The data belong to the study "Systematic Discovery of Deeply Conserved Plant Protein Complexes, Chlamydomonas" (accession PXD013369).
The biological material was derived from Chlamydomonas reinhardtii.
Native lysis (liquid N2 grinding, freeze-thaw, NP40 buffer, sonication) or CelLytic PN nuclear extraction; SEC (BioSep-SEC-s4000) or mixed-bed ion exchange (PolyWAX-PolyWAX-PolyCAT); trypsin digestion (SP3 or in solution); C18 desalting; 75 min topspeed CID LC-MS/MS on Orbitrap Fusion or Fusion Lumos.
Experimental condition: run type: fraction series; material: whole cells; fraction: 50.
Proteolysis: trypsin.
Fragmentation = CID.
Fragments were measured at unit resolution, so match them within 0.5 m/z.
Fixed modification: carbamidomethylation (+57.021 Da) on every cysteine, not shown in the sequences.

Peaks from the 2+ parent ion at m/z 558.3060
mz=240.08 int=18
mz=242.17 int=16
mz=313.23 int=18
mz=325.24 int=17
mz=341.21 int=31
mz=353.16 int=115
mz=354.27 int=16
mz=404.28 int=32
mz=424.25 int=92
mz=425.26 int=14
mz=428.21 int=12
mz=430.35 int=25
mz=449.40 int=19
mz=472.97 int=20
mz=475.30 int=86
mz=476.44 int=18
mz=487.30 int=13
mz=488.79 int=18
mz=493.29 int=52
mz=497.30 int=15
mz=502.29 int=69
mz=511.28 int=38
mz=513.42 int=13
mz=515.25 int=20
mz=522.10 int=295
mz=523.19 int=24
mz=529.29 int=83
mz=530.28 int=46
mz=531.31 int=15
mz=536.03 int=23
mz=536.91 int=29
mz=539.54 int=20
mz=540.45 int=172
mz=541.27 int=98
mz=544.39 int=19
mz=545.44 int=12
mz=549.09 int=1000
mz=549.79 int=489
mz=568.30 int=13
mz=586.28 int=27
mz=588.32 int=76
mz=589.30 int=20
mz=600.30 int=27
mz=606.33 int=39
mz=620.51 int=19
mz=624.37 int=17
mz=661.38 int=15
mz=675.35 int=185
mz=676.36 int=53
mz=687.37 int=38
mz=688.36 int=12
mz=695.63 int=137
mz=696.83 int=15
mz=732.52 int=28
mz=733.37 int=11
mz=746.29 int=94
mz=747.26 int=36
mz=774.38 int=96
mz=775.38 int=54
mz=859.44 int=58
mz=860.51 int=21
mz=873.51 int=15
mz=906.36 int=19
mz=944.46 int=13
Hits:
#1 QQLASLAQEK - 99%
Modified residues: none
Precursor error: -0.7 ppm
Explained intensity: 47%
Bonds covered: 6 of 9
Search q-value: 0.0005
Protein's organism: Chlamydomonas reinhardtii
Residues the ladder does not order: Q8-K10
Peak labels: 353.16 b3-NH3; 354.27 b3-NH3 M+1; 404.28 y3; 424.25 b4-NH3; 425.26 b4-NH3 M+1; 430.35 y8^2; 475.30 y4; 476.44 y4 M+1; 511.28 b5-NH3; 549.09 parent-H2O^2; 588.32 y5; 589.30 y5 M+1; 675.35 y6; 676.36 y6 M+1; 746.29 y7; 747.26 y7 M+1; 859.44 y8; 860.51 y8 M+1